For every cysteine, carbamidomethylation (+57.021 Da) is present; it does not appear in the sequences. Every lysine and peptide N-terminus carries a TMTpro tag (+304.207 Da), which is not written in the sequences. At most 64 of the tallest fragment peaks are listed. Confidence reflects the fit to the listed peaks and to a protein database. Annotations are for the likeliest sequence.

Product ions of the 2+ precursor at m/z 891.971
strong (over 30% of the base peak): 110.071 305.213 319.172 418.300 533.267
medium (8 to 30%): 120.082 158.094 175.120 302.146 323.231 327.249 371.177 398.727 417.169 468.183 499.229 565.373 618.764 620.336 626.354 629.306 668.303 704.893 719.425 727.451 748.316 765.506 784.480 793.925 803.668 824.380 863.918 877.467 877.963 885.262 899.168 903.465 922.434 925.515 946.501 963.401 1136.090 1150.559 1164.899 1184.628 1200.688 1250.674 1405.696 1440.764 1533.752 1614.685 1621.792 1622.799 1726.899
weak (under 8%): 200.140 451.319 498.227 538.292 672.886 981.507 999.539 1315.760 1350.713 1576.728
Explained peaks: 175.12: y(1) +R; 319.17: y(3) +GS; 533.27: y(5) +VD; 418.30: b(1) +L; 565.37: b(2) +F; 925.52: b(5) +LSC; 1250.67: b(8) +PID; 158.09: y(1)-NH3; 302.15: y(3)-NH3; 417.17: y(4)-NH3; 371.18: CPI internal; 120.08: imm F; 305.21: tag ion
Candidate sequences: {"LFLSCPIDVDGSR": "99%"}
Modifications: only the fixed ones | Chemical formula: C72[13C]7H128N18[15N]2O24S | Matched intensity: 40% | From protein: Neuron navigator 2 (NAV2, Q8IVL1) | Protein's organism: Homo sapiens | Order taken from the database: L3-C5, P6-D8, V9-D10, G11-S12

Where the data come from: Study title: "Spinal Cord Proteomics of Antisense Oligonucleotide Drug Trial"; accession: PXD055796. The biological source of the sample is Homo sapiens. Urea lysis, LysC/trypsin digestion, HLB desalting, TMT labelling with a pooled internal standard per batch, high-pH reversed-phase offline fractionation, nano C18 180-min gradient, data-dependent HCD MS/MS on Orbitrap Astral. Recorded for this sample: run type: fraction series; material: spinal cord tissue; extract: high-pH reversed-phase peptide fraction; fraction: 05. Digestion of the proteins employed trypsin. The measurements used Orbitrap Astral as the mass spectrometer and HCD for fragmentation.